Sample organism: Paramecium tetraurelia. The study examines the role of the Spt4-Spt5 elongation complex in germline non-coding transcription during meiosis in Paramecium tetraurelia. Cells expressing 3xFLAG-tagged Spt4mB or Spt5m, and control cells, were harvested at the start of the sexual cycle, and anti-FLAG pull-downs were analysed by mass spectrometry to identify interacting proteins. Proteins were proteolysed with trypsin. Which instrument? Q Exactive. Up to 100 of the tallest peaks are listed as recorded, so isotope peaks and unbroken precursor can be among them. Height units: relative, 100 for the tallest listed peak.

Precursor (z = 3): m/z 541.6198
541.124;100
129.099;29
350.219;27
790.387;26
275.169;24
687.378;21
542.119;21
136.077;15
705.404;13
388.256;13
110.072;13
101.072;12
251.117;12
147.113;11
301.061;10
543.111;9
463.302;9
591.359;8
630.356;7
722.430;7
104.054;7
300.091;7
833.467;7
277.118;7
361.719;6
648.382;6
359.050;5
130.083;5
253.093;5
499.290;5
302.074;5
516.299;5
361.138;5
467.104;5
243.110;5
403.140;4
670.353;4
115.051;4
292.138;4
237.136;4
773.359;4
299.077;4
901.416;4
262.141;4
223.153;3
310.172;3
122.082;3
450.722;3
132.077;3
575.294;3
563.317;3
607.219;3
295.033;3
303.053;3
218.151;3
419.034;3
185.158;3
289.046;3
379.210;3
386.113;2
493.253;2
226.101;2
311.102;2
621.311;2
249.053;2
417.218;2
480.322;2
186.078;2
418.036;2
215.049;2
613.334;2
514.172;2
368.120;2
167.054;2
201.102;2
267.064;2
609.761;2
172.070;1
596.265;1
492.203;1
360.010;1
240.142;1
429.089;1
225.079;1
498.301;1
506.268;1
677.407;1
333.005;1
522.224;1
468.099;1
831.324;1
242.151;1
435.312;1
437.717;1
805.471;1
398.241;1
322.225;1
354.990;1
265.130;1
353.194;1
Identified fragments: y1 147.113 | y2 218.151 | y3 275.169 | y4 388.256 | y6 630.356 | y7 687.378 | y8 790.387 | b3 350.219 | b4 463.302 | b5 591.359 | b6 648.382 | b7 705.404 | b8 833.467 | y5-NH3 499.290 | y6-NH3 613.334 | y7-NH3 670.353 | y8-NH3 773.359 | y9-NH3 901.416 | b4-H2O++ 223.153 | a3 322.225 | a7 677.407 | a8 805.471 | int(GG) 115.051 | int(VH) 237.136 | int(IQ) 242.151 | int(NQ) 243.110 | int(HIQ) 379.210 | int(QCGN) 403.140 | immonium Q 101.072 | immonium H 110.072
Leading candidate: IVHIQGGQCGNQIGAK
Certainty: 0.99
Modified residues: none | Precursor error: +1.1 ppm | Share of listed intensity explained: 40% | Bond coverage: 12 of 15 | Specificity: one end was not made by the enzyme | Order taken from the database: I1-H3, N11-Q12